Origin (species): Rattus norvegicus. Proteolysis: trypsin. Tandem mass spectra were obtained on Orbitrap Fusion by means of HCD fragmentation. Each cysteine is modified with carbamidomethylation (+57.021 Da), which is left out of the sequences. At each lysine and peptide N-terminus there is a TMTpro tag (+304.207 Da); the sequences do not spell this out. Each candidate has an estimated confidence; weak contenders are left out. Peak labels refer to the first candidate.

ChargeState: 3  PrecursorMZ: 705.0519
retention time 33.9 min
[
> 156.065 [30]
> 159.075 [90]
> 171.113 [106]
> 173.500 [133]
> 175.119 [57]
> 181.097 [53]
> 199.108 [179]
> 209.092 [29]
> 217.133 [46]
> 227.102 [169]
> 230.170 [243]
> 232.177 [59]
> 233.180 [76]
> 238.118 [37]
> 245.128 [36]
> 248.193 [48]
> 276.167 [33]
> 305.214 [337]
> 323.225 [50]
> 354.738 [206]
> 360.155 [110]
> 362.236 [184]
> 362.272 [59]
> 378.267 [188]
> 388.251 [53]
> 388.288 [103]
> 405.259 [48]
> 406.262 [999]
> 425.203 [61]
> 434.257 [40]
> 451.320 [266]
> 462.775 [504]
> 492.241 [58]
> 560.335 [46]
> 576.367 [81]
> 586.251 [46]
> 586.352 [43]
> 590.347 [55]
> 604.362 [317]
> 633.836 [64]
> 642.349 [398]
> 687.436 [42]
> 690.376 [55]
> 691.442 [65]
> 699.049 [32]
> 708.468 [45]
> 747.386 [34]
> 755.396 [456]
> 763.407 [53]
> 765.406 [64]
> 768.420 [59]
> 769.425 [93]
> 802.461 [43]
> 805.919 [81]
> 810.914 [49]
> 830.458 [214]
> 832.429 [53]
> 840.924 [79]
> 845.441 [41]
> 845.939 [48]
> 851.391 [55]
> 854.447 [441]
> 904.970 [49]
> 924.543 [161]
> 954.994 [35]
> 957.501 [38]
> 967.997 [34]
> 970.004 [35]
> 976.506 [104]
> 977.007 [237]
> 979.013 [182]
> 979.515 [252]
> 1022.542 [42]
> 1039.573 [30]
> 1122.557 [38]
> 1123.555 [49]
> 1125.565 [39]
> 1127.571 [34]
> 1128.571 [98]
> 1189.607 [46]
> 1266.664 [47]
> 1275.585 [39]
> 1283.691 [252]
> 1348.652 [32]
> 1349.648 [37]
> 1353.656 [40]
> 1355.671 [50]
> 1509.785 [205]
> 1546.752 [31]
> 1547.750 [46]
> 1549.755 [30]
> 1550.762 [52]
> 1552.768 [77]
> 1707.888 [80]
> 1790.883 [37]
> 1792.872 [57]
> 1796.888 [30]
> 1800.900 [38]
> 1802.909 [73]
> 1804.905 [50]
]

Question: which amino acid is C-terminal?
The residue is lysine (K).

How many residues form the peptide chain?
Residue count: 13.

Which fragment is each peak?
  451.320 y1 +K
  708.468 y3 +TR
  354.738 y3²⁺
  924.543 y5 +SE
  462.775 y5²⁺
  1039.573 y6 +D
  1283.691 y8 +PF
  642.349 y8²⁺
  1509.785 y10 +PE
  755.396 y10²⁺
  805.919 y11²⁺ +T
  1707.888 y12 +P
  854.447 y12²⁺
  406.262 b1 +T
  604.362 b3 +PT
  830.458 b5 +PE
  1189.607 b8 +PFD
  691.442 y3-NH3
  1022.542 y6-NH3
  1266.664 y8-NH3
  633.836 y8-NH3²⁺
  845.441 y12-H2O²⁺
  845.939 y12-NH3²⁺
  586.352 b3-H2O
  378.267 a1
  576.367 a3
  802.461 a5
  699.049 precursor-H2O³⁺
  171.113 int(PT-CO)
  181.097 int(PT-H2O)
  199.108 int(PT)
  209.092 int(PE-H2O)
  217.133 int(PF-CO)
  227.102 int(PE)
  245.128 int(PF)
  360.155 int(PFD)
  425.203 int(PTPE)
  586.251 int(PEPFD)
  305.214 cleaved tag

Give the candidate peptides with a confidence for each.
TPTPEPFDSETRK (99%)